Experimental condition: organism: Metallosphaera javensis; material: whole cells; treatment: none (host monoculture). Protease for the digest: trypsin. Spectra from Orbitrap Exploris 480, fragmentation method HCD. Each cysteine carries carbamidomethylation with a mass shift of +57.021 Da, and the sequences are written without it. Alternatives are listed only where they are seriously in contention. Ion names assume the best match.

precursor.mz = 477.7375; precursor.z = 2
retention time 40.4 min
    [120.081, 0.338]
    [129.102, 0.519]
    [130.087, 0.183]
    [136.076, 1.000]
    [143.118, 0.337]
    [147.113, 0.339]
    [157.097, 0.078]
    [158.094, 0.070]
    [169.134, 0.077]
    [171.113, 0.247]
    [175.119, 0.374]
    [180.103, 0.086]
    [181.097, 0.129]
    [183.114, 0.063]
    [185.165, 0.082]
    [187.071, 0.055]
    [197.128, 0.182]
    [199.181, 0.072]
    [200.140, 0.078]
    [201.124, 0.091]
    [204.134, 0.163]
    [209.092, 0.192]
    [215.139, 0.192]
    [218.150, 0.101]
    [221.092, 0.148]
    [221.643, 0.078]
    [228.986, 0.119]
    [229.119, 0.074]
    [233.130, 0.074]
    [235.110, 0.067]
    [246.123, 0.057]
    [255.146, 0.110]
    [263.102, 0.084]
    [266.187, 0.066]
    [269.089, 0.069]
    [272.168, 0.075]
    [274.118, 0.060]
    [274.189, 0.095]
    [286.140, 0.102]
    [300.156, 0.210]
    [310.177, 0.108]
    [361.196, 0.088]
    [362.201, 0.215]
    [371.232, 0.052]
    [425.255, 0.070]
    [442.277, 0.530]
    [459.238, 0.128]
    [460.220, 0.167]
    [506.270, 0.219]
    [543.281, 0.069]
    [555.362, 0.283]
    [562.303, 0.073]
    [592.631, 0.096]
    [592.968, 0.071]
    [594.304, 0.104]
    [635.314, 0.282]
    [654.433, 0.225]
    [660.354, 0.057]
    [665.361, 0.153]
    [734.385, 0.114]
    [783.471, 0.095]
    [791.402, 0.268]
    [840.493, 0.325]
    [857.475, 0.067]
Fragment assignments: Imm-F at 120.081; Imm-Y at 136.076; y_1-NH3 at 158.094; y_1 at 175.119; b_2 at 221.092; y_2-NH3 at 255.146; y_2 at 272.168; internal-GVE at 286.140; y_4 at 506.270; y_5 at 635.314; y_6 at 734.385; y_7 at 791.402
Candidates, best first: {"YGVEFSPR": "99%"}
Mods: none; Molecular formula: C44H63N11O13; Monoisotopic mass: 953.4607 Da; Share of listed intensity explained: 30%; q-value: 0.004; Observed mass: 953.460 Da; Specificity: one end was not made by the enzyme